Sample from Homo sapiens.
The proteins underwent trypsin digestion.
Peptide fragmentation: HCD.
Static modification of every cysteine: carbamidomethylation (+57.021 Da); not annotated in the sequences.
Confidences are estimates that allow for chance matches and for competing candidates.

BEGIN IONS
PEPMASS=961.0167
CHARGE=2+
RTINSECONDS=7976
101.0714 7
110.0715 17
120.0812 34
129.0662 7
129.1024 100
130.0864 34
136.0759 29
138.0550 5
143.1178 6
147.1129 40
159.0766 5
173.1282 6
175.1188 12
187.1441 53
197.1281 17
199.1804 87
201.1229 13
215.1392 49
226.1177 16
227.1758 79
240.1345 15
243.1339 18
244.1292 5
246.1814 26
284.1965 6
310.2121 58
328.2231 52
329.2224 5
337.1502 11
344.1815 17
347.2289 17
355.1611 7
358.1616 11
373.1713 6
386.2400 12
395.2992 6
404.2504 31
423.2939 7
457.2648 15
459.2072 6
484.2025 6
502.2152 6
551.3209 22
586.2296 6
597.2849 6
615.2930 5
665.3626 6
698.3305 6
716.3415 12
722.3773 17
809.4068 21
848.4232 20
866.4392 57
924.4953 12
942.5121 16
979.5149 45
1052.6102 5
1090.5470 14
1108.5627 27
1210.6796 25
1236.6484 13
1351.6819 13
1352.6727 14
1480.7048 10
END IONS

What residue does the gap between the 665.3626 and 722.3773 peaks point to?
The residue mass of glycine (G) is 57.0215, which matches the gap of 57.0147.

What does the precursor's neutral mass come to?
It comes to 1920.019 Da, via (m/z − 1.00728) × 2.

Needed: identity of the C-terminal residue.
K, that is, lysine.

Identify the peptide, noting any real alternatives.
LLTLEDKELGSGNFGTVK (99%)

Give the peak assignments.
129.1024 = y1-18, 199.1804 = a2, 227.1758 = b2, 310.2121 = b3-18, 866.4392 = y9, 187.1441 = LT-28 internal, 328.2231 = b3, 215.1392 = LT internal, 979.5149 = y10, 147.1129 = y1, 120.0812 = immonium F, 130.0864 = y1-17, 404.2504 = y4, 1108.5627 = y11, 246.1814 = y2, 551.3209 = y5, 809.4068 = y8, 848.4232 = y9-18, 243.1339 = LE internal, 347.2289 = y3, 344.1815 = TLE internal, 722.3773 = y7, 197.1281 = LT-18 internal, 942.5121 = b8, 457.2648 = LTLE internal, 1090.5470 = y11-18, 1351.6819 = y13, 201.1229 = TV internal, 1236.6484 = y12, 924.4953 = b8-18, 386.2400 = y4-18, 358.1616 = LED internal, 355.1611 = EDK-18 internal, 423.2939 = b4-18, 373.1713 = EDK internal, 173.1282 = TV-28 internal, 665.3626 = y6, 459.2072 = TLED internal, 502.2152 = EDKE internal, 244.1292 = DK internal, 159.0766 = GT internal, 329.2224 = y3-18

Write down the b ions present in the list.
b2, b3 and b8.

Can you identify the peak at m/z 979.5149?
m/z 979.5149 is labelled y10, which refers to the last 10 residues (LGSGNFGTVK), charge 1+.

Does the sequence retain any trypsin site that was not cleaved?
Missed after K7; count 1.

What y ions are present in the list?
y1, y2, y3, y4, y5, y6, y7, y8, y9, y10, y11, y12 and y13.